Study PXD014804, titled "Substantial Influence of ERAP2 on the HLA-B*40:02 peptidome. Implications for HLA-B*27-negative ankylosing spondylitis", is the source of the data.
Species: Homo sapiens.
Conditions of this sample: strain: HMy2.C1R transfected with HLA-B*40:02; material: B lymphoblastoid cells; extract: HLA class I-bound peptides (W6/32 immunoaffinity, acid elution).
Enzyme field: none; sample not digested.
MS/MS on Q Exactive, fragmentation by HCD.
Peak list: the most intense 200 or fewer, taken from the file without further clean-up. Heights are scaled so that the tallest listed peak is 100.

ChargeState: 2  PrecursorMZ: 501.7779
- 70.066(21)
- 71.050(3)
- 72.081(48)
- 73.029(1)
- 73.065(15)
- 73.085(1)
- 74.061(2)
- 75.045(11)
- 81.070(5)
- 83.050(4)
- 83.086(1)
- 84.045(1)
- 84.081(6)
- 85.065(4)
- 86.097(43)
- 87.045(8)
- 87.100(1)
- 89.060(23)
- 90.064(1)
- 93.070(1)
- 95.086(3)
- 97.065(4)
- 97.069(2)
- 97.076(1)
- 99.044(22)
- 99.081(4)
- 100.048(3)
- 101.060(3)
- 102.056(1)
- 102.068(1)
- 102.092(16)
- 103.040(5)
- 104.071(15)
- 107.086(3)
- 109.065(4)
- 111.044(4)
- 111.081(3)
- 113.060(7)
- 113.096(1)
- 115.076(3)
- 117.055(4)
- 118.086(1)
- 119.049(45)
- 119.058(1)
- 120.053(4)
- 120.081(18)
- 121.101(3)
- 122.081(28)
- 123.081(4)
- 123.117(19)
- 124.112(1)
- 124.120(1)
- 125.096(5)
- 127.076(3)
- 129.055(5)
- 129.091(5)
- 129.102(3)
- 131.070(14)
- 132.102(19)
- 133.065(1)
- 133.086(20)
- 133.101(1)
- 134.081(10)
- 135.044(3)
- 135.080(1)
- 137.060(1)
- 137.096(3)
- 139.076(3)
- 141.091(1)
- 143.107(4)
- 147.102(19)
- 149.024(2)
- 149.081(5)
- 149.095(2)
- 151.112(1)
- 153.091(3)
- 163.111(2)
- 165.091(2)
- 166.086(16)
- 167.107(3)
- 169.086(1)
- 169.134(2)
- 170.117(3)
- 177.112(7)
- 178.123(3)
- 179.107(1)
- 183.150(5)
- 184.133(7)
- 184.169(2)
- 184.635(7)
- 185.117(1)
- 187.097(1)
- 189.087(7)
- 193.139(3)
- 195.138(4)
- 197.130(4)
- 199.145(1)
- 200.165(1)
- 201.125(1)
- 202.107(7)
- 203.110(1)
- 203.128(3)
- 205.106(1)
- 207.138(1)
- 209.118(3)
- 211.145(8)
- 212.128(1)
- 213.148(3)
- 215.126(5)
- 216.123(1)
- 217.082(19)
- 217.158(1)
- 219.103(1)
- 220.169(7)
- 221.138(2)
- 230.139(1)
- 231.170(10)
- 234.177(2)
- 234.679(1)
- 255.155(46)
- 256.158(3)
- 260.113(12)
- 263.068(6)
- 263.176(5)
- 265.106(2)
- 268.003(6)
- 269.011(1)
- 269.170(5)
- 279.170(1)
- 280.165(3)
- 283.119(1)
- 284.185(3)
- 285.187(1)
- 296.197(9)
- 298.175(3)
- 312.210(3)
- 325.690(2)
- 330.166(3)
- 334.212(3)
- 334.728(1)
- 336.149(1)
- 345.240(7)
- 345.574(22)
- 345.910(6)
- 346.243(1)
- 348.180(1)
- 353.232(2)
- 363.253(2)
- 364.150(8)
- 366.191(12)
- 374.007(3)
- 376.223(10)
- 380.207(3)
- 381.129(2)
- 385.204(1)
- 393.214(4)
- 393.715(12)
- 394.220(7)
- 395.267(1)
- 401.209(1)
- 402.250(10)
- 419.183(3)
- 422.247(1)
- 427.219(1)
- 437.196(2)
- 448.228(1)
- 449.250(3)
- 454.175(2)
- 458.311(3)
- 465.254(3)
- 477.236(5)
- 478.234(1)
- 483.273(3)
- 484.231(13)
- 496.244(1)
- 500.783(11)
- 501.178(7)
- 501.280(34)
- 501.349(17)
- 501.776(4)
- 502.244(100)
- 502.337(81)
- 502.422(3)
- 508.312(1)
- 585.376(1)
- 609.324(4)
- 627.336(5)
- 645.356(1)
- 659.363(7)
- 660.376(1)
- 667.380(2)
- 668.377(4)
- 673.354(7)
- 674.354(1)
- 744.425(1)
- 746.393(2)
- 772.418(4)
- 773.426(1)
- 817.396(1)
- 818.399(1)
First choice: SELPSLPLF, favoured
Peak identities: Imm-P 70.066; Imm-E-18 84.045; Imm-L/I 86.097; Imm-L/I isotope 87.100; Imm-E 102.056; Imm-F 120.081; y1 166.086; a2 189.087; b2 217.082; y2 279.170; b3 330.166; y3 376.223; b4 427.219; b5-18 496.244; precursor^2+ 501.776; b6-18 609.324; b6 627.336